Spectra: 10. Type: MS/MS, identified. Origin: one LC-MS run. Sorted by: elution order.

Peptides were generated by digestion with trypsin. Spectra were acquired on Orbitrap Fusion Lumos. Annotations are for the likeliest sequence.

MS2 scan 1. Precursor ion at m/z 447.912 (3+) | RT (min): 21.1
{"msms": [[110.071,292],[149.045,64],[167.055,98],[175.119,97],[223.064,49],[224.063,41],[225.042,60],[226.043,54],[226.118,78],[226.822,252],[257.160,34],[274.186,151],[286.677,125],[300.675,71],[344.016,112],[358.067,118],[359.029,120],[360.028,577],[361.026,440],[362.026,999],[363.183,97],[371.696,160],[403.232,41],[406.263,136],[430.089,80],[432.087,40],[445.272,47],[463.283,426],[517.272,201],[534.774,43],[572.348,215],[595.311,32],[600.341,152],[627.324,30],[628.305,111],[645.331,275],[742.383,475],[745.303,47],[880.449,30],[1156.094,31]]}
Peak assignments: immonium H (110.071), y1 (175.119), int. PQ (226.118), y2-NH3 (257.160), y2 (274.186), b3++ (300.675), y6-NH3++ (363.183), y6++ (371.696), y3 (403.232), b1 (406.263), b2-H2O (445.272), b2 (463.283), y4 (517.272), b7++ (534.774), a3 (572.348), b3 (600.341), y5-H2O (627.324), y5-NH3 (628.305), y5 (645.331), y6 (742.383)
Best candidate: (tmtpro)-TGHPQNEVR [99%]
Modified residues: a TMTpro tag on the N-terminus
Monoisotopic mass: 1340.7122 Da
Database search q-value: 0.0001

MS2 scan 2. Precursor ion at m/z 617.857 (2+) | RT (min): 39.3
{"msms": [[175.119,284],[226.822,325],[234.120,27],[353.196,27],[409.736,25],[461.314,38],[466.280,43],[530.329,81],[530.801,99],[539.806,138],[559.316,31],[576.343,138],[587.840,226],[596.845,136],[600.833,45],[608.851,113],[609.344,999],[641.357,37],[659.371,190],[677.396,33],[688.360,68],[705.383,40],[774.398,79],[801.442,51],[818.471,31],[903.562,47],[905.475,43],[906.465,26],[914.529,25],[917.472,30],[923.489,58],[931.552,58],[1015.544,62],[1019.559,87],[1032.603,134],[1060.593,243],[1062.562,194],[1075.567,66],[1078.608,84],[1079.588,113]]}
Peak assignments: y1 (175.119), b4++ (409.736), b1 (461.314), b5++ (466.280), y4 (530.329), b6++ (530.801), b2-NH3 (559.316), b2 (576.343), precursor-H2O++ (608.851), precursor-NH3++ (609.344), y5-H2O (641.357), y5 (659.371), a3 (677.396), b3-NH3 (688.360), b3 (705.383), y6 (774.398), b4-NH3 (801.442), b4 (818.471), a5 (903.562), b5-NH3 (914.529), b5 (931.552), a6 (1032.603), b6 (1060.593)
Best candidate: (tmtpro)-RDELLER [99%]
Modified residues: a TMTpro tag on the N-terminus
Monoisotopic mass: 1233.7002 Da
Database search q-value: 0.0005

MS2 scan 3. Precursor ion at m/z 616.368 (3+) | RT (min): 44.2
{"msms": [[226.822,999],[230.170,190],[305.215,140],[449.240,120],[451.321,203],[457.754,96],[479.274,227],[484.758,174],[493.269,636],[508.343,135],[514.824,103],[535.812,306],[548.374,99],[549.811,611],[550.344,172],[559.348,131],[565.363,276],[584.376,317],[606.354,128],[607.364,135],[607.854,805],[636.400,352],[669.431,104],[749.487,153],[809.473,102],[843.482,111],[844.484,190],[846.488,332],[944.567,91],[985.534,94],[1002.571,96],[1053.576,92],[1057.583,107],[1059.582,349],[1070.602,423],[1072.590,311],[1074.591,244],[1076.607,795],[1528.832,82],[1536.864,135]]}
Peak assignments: cleaved tag (305.215), b6-NH3++ (449.240), y1 (451.321), b6++ (457.754), b7-NH3++ (484.758), b7++ (493.269), y2 (508.343), b8++ (549.811), y3 (565.363), b9++ (606.354), y4 (636.400), y5 (749.487), b7 (985.534)
Best candidate: (tmtpro)-RMGHAGAIIAGGK(tmtpro) [99%]
Modified residues: a TMTpro tag on the N-terminus and a TMTpro tag on K13
Monoisotopic mass: 1846.0857 Da
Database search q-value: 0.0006

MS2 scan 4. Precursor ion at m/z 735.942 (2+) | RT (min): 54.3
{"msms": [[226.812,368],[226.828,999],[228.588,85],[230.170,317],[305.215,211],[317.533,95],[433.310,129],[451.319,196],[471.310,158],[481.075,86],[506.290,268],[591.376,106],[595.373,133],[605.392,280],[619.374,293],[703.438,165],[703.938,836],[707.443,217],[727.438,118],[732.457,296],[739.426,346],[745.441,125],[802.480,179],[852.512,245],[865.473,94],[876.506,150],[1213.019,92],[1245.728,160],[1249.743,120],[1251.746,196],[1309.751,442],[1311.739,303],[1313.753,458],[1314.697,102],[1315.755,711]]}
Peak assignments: cleaved tag (305.215), y1-H2O (433.310), y1 (451.319), b2 (506.290), a3 (591.376), y3 (595.373), b3 (619.374), b4 (732.457), y5 (739.426), y6 (852.512), b6 (876.506)
Best candidate: (tmtpro)-SNLLGSSGK(tmtpro) [99%]
Modified residues: a TMTpro tag on the N-terminus and a TMTpro tag on K9
Monoisotopic mass: 1469.8699 Da
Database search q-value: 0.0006

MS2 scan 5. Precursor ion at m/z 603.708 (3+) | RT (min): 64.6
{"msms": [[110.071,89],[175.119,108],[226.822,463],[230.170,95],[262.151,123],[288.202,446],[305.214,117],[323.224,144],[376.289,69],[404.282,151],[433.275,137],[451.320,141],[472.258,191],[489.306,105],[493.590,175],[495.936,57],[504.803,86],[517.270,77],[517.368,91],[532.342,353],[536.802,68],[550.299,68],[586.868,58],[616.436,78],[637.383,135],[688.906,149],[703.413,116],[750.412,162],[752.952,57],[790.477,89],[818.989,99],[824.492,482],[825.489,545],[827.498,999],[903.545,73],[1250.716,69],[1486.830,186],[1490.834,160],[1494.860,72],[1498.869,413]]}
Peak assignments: cleaved tag (305.214), a1 (376.289), b1 (404.282), y1 (451.320), y6++ (489.306), b2 (517.368), b8++ (586.868), b3 (616.436), y3 (637.383), y10++ (703.413), b6 (903.545)
Best candidate: (tmtpro)-VIVSEALRGEK(tmtpro) [90%]
Modified residues: a TMTpro tag on the N-terminus and a TMTpro tag on K11
Monoisotopic mass: 1808.1017 Da
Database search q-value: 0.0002

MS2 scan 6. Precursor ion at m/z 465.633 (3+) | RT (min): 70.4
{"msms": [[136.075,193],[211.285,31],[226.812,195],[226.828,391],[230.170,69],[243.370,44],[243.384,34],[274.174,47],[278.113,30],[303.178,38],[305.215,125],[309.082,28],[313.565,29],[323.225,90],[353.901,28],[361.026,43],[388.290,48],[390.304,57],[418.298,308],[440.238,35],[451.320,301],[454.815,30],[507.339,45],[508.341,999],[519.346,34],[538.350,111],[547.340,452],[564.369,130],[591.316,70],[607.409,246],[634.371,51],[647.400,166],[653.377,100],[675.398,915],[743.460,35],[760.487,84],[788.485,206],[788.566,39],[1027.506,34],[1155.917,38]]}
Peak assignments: cleaved tag (305.215), a1 (390.304), b1 (418.298), y1 (451.320), y2 (508.341), a2 (519.346), b2 (547.340), y3 (607.409), a3 (647.400), b3 (675.398), a4 (760.487), b4 (788.485)
Best candidate: (tmtpro)-LEQLVGK(tmtpro) [99%]
Modified residues: a TMTpro tag on the N-terminus and a TMTpro tag on K7
Monoisotopic mass: 1393.8790 Da
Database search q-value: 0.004

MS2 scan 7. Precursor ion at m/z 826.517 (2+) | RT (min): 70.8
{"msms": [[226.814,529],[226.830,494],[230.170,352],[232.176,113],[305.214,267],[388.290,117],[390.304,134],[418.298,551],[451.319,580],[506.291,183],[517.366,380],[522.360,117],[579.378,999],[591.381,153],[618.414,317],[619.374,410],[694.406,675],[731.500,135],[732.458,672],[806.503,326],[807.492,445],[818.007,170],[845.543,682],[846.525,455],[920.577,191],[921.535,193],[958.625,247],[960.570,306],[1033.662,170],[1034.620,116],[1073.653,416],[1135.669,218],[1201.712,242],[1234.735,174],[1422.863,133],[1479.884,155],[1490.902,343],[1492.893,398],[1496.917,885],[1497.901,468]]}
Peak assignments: cleaved tag (305.214), a1 (390.304), b1 (418.298), y1 (451.319), b2 (517.366), y2 (579.378), b3 (618.414), b4 (731.500), y4 (806.503), precursor-NH3++ (818.007), b5 (846.525), y5 (921.535), b6 (960.570), y6 (1034.620), b7 (1073.653), y7 (1135.669), b8 (1201.712), y8 (1234.735)
Best candidate: (tmtpro)-LVTIDNIQK(tmtpro) [99%]
Modified residues: a TMTpro tag on the N-terminus and a TMTpro tag on K9
Monoisotopic mass: 1651.0166 Da
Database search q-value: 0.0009

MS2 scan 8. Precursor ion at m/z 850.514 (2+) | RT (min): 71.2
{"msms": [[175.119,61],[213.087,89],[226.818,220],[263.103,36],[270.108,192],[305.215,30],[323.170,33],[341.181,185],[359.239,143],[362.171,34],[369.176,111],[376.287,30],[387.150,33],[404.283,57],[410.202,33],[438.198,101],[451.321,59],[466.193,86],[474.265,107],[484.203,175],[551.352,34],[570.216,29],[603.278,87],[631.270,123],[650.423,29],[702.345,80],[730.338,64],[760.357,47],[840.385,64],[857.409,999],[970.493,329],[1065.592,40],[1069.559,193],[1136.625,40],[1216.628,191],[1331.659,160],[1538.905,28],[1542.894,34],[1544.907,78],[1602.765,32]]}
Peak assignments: cleaved tag (305.215), a1 (376.287), b1 (404.283), y1 (451.321), b2 (551.352), b3 (650.423), b7 (1065.592), b8 (1136.625)
Best candidate: (tmtpro)-VFVSEAQAIK(tmtpro) [90%]
Modified residues: a TMTpro tag on the N-terminus and a TMTpro tag on K10
Monoisotopic mass: 1699.0166 Da
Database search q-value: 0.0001

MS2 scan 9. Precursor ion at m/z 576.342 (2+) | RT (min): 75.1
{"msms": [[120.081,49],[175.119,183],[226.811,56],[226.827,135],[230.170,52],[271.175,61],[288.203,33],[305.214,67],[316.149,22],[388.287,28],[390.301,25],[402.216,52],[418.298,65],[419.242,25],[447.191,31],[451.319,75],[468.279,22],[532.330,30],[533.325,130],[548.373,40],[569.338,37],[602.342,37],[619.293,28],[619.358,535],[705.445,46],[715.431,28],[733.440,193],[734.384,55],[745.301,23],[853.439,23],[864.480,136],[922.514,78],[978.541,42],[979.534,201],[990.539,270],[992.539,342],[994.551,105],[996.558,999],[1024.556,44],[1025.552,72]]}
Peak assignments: y1 (175.119), y2-NH3 (271.175), y2 (288.203), cleaved tag (305.214), int. DSL (316.149), a1 (390.301), y3-NH3 (402.216), b1 (418.298), y3 (419.242), int. DSLM (447.191), y4 (532.330), b2 (533.325), b3-H2O (602.342), y5 (619.358), a4 (705.445), b4-H2O (715.431), b4 (733.440), y6 (734.384), b5 (864.480)
Best candidate: (tmtpro)-LDSLMLR [99%]
Modified residues: a TMTpro tag on the N-terminus
Monoisotopic mass: 1150.6705 Da
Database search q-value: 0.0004

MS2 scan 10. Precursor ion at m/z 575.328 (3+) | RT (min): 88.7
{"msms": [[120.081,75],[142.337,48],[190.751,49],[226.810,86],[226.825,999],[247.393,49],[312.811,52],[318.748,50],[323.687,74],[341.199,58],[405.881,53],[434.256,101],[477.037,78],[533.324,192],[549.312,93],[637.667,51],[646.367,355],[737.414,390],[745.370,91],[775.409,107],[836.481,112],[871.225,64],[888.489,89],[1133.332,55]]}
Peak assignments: immonium F (120.081), y5++ (323.687), b1 (434.256), b2 (533.324), y4 (549.312), y5 (646.367), b4 (737.414), y6 (775.409), b5 (836.481), y7 (888.489)
Best candidate: (tmtpro)-EVFGVLEPFNIR [99%]
Modified residues: a TMTpro tag on the N-terminus
Monoisotopic mass: 1722.9629 Da
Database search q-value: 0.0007